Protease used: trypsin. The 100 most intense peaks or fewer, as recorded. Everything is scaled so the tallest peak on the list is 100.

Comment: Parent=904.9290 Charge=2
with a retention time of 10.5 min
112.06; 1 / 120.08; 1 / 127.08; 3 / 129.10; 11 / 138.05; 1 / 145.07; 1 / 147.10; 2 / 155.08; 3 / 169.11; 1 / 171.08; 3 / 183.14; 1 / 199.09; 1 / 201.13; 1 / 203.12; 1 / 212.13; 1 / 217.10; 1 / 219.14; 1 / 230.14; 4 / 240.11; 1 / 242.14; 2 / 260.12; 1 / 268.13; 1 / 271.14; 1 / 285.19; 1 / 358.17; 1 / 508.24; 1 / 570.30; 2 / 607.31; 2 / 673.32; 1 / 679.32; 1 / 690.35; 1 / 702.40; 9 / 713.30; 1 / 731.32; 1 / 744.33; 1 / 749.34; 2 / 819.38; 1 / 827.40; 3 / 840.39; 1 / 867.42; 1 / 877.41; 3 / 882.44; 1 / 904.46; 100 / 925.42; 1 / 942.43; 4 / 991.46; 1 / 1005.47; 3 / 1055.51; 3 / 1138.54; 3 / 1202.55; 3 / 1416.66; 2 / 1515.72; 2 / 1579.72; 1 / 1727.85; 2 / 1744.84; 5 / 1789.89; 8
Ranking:
1. TKYDVM(+15.99)IDEQSPRPN [very high]
Chemical formula: C76H121N21O28S
Precursor mass error: +1.3 ppm
Cleavages seen: 8 of 14
Specificity: one end was not made by the enzyme
Residues the ladder does not order: T1-Y3, E9-Q10, S11-R13, P14-N15
Assignments: y5 570.30, y7 827.40, y8 942.43, y9 1055.51, y10 1202.55, y12 1416.66, b4 508.24, b5 607.31, b7 867.42, b13 1579.72, y10-CH4SO 1138.54, b6-CH4SO 690.35